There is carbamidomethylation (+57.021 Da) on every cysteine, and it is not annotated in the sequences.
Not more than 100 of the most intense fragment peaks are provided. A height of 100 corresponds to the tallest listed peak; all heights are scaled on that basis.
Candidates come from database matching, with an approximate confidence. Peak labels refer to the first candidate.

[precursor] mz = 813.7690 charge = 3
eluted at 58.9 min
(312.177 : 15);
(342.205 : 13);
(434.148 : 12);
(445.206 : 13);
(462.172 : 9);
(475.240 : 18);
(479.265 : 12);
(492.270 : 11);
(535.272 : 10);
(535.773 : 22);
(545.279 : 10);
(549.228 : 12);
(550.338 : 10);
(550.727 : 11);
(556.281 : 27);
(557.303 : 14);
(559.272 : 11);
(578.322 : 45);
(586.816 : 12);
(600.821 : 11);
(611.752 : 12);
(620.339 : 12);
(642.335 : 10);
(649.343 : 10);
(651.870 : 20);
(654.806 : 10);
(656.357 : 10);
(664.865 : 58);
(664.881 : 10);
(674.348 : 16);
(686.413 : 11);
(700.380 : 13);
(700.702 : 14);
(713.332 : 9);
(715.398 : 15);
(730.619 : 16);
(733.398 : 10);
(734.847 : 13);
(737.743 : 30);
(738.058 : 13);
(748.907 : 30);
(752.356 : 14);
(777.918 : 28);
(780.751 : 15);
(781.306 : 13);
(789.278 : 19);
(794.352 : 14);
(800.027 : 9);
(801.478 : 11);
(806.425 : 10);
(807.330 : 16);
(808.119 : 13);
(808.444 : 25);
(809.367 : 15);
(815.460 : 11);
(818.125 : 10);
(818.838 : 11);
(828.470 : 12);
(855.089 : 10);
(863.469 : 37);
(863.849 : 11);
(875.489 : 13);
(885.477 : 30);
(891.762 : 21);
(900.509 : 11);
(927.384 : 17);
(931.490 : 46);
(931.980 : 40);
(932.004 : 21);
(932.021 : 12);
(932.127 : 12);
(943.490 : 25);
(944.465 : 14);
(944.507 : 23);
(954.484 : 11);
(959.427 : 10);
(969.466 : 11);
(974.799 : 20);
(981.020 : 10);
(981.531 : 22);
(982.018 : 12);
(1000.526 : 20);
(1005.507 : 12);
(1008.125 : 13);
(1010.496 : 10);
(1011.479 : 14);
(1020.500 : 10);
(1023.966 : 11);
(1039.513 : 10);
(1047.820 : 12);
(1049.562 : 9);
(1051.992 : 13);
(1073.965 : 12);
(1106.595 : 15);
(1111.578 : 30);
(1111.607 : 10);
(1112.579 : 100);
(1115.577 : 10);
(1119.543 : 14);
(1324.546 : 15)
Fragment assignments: 885.48 is y7, 1111.58 is y9 +PE, 620.34 is y10 2+ +K, 748.91 is y13 2+ +GSI, 806.43 is y14 2+ +D, 931.49 is y16 2+ +HL, 981.02 is y17 2+ +V, 1049.56 is y18 2+ +H, 780.75 is y20 3+ +EL, 342.21 is b3 +VEL, 479.27 is b4 +H, 578.32 is b5 +V, 715.40 is b6 +H, 828.47 is b7 +L, 943.49 is b8 +D, 1000.53 is b9 +G, 600.82 is b11 2+ +SI, 664.87 is b12 2+ +K, 777.92 is b14 2+ +PE, 535.27 is b10-H2O 2+, 656.36 is b12-NH3 2+, 550.34 is a5
Leading candidate: VELHVHLDGSIKPETILYYGR [99%]
PTMs: none; Monoisotopic mass: 2438.2958 Da; Precursor error: -4.4 ppm; Matched intensity: 28%; Backbone bonds with an ion: 11 of 20; Source protein: Adenosine deaminase (ADA, P00813); Observed mass: 2438.285 Da

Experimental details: Organism(s): Homo sapiens. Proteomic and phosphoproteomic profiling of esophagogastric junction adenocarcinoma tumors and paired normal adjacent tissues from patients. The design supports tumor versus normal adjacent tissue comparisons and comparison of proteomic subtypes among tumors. Sample conditions: material: esophagogastric junction tissue. Protease for the digest: trypsin. These spectra were measured on autoflex.